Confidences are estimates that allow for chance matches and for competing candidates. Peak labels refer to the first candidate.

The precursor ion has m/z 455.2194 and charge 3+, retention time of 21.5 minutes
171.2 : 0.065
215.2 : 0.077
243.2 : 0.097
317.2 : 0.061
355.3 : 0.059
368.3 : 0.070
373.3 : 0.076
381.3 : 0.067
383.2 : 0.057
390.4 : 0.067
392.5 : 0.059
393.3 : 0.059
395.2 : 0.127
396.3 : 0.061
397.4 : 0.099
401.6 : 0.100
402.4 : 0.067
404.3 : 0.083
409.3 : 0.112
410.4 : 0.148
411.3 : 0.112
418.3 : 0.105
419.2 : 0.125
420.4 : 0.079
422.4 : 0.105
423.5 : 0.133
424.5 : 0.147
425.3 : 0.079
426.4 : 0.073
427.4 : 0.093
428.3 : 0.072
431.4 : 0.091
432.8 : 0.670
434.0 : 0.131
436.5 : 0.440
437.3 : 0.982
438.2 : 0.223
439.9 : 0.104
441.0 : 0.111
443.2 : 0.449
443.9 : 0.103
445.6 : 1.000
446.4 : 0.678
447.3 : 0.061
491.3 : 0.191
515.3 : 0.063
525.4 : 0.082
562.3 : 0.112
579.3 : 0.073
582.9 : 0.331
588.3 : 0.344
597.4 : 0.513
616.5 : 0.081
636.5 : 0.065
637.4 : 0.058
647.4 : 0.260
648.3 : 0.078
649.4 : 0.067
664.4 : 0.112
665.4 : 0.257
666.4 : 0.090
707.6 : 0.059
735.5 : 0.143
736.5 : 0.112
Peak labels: 404.3: y4, 491.3: y5 +S, 562.3: y6 +A, 410.4: y9++ +EGA, 445.6: y10++ +A, 597.4: y13++ +DST, 171.2: b2 +AV, 373.3: b4 +DS, 437.3: b10++
Top candidate: AVDSTAEGAASSAAR
Estimated probability: 99%
Modifications: none
Chemical formula: C53H90N18O24
Theoretical neutral mass: 1362.6375 Da
Precursor mass error: -0.9 ppm
Matched intensity: 29%
Bonds covered: 7 of 14
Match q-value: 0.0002
Source protein: Ba3-type terminal oxidase subunit CbaD (cbaD, D4GV37)
Position in protein: 2-16
Organism: Haloferax volcanii
Neutral mass: 1362.636 Da
Order not shown by the fragments: A1-V2, D3-S4, E7-A9, S12-R15

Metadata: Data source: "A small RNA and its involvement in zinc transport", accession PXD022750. Organism of origin: Haloferax volcanii. Cells lysed by sonication; cytosolic and membrane fractions separated by ultracentrifugation; 20 µg protein by 1D SDS-PAGE, 10 gel slices, in-gel trypsin digestion; C18 nano-LC (EASY-nLC II), 86 min gradient, LTQ Orbitrap Velos Pro, label-free. Conditions of this sample: strain: H66; genotype: wild type; material: cells; extract: cytosolic fraction; medium: Hv-Ca medium with uracil; time: exponential phase (OD650 0.6-0.74). Protease: trypsin. Which instrument and fragmentation? LTQ Orbitrap Velos and CID. MS2 resolution: low (0.5 m/z tolerance).